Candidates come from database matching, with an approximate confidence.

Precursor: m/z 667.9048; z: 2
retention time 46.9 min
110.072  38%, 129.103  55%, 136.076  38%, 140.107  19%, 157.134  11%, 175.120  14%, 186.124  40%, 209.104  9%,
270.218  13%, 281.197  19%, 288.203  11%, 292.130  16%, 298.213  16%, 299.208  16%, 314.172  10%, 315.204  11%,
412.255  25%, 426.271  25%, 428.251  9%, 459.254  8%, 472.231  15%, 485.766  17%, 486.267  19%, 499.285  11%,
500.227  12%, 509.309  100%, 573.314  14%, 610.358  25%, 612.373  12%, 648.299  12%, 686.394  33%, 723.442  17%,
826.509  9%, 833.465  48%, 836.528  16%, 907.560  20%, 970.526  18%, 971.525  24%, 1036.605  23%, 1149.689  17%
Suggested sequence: GKLEAIITPPPAK (very strong)
Modifications: none
Molecular formula: C62H107N15O17
Calculated monoisotopic mass: 1333.7969 Da
Precursor error: -1.4 ppm
Cleavages seen: 9 of 12
Organism: Homo sapiens
Order not shown by the fragments: G1-K2, P11-K13
Ions assigned:
- 509.309: y5
- 129.103: y1-H2O
- 186.124: b2
- 412.255: y4
- 610.358: y6
- 1036.605: y10
- 907.560: y9
- 281.197: b3-H2O
- 723.442: y7
- 1149.689: y11
- 836.528: y8
- 299.208: b3
- 298.213: int(AII)
- 612.373: b6
- 499.285: b5
- 315.204: y3
- 314.172: int(LEA)
- 826.509: b8
- 428.251: b4

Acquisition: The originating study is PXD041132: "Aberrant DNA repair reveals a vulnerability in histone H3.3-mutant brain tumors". The biological source of the sample is Homo sapiens. Conditions of this sample: strain: U2OS; material: cells (histone gel bands from total extract). enzyme=trypsin. Instrument: Q Exactive HF, HCD.